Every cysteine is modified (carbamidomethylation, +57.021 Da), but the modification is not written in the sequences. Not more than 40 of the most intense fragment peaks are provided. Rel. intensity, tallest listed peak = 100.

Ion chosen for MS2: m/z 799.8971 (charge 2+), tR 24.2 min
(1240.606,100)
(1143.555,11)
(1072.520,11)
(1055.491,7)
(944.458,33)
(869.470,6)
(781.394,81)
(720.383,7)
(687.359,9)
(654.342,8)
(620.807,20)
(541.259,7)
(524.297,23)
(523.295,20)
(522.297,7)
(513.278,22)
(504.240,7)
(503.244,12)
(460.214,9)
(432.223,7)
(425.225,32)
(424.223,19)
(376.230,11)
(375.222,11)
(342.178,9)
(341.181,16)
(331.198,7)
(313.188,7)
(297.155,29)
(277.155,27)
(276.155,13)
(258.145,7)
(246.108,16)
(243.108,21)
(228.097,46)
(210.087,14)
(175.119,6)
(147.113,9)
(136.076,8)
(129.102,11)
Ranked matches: {"GSTLPAQYPGNPGSPR": "near certain"}
Monoisotopic mass: 1597.7849 Da
Matched intensity: 57%
Bonds covered: 9 of 15
Precursor neutral mass: 1597.780 Da
Annotation: {"imm Y": 136.076, "y1": 175.119, "b3-H2O": 228.097, "b3": 246.108, "internal-PAQ": 297.155, "b4-H2O": 341.181, "y3-NH3": 342.178, "y5": 513.278, "y12++": 620.807, "y8": 781.394, "y9": 944.458, "y10-NH3": 1055.491, "y10": 1072.520, "y11": 1143.555, "b13": 1240.606}

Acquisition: Cleaved with trypsin. Fragmentation | HCD.